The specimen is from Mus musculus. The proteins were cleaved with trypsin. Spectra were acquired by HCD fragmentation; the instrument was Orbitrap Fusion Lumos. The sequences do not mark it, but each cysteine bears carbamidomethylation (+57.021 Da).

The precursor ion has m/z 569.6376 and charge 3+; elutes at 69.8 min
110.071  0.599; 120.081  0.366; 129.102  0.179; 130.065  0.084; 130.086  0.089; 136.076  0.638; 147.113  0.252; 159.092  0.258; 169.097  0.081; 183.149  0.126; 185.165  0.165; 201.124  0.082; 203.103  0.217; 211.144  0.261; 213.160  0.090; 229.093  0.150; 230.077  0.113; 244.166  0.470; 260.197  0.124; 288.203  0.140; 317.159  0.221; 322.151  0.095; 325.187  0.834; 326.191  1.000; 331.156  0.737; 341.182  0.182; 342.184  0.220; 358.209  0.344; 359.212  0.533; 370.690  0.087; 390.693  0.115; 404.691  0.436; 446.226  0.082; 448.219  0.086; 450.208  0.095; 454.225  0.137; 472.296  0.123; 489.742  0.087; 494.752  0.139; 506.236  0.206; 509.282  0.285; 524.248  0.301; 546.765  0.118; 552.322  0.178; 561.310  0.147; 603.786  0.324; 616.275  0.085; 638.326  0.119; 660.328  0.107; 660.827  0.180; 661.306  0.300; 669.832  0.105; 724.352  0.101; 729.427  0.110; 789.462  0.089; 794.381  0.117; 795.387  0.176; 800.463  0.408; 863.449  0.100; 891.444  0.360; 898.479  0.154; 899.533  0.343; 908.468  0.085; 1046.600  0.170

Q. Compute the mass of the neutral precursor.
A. Take the m/z, subtract 1.00728, multiply what remains by 3, and you get 1705.891 Da.

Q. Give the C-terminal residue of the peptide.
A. Residue: lysine (K).

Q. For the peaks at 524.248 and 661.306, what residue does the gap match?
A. Gap of 137.058 observed, consistent with residue mass 137.059 for histidine (H).

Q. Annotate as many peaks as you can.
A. y1 +K 147.11, y2 +L 260.20, y6 729.43, y7 +A 800.46, y8 +V 899.53, y9 +F 1046.60, b5 524.25, b6 +H 661.31, b6++ 331.16, b7++ +F 404.69, b8++ +V 454.23, b9++ +A 489.74, b10++ +N 546.77, b11++ +N 603.79, b12++ +L 660.33, b13++ +Q 724.35, y1-H2O 129.10, y1-NH3 130.09, b5-H2O 506.24, b6-H2O++ 322.15, immonium H 110.07, immonium F 120.08

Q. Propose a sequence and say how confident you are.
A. HGDLTHFVANNLQLK
Confidence in the match: 99%

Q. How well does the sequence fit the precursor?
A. Compared with the calculated m/z (569.6373), the error amounts to +0.6 ppm.